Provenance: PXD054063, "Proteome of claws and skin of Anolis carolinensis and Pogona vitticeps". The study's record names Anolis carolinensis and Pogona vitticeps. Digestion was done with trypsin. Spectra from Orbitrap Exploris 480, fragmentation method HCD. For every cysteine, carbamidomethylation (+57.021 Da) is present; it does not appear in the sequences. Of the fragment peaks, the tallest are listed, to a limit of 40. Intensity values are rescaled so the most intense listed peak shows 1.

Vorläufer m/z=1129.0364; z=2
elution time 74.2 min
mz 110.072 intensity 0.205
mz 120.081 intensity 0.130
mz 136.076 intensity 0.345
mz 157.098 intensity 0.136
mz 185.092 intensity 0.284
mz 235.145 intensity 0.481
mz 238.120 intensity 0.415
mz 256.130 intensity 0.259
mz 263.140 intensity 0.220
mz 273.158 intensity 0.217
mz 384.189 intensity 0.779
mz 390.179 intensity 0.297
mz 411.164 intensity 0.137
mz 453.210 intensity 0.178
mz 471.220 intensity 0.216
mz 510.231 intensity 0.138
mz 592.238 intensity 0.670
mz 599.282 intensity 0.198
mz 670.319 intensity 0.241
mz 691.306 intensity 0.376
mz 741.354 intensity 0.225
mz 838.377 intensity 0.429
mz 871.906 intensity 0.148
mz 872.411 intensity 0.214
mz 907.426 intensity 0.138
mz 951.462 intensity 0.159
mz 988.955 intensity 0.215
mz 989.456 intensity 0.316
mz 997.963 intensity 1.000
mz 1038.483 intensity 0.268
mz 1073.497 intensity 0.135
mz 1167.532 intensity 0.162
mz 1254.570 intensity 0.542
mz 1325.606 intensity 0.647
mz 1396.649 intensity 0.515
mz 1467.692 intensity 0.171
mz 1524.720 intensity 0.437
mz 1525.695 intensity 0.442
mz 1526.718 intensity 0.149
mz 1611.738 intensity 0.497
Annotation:
m/z 997.963: y20²⁺
m/z 384.189: int. PSAQ
m/z 592.238: y5
m/z 1325.606: y12
m/z 1254.570: y11
m/z 1396.649: y13
m/z 1611.738: y16
m/z 235.145: a2
m/z 838.377: y7
m/z 238.120: int. PSA-H2O
m/z 691.306: y6
m/z 136.076: imm Y
m/z 989.456: y20-NH3²⁺
m/z 390.179: y3
m/z 185.092: int. PS
m/z 256.130: int. PSA
m/z 263.140: b2
m/z 471.220: int. PSAQS
m/z 988.955: y20-H2O²⁺
m/z 110.072: imm H
m/z 1467.692: y14
m/z 1167.532: y10
m/z 951.462: y8
m/z 411.164: int. SDHA
m/z 157.098: int. PS-CO
m/z 1073.497: b12-NH3
m/z 120.081: imm F
Assignment: YVPSAQSGAAASESLFVSDHAY (confidence 99%)
Mods: none | Elemental formula: C100H145N25O35 | Calculated mass: 2256.0335 Da | Precursor error: +11.0 ppm | Matched intensity: 76% | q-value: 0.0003 | Protein match: Fructose-bisphosphate aldolase (ALDOA, A0A6J0U140) | Protein's organism: Pogona vitticeps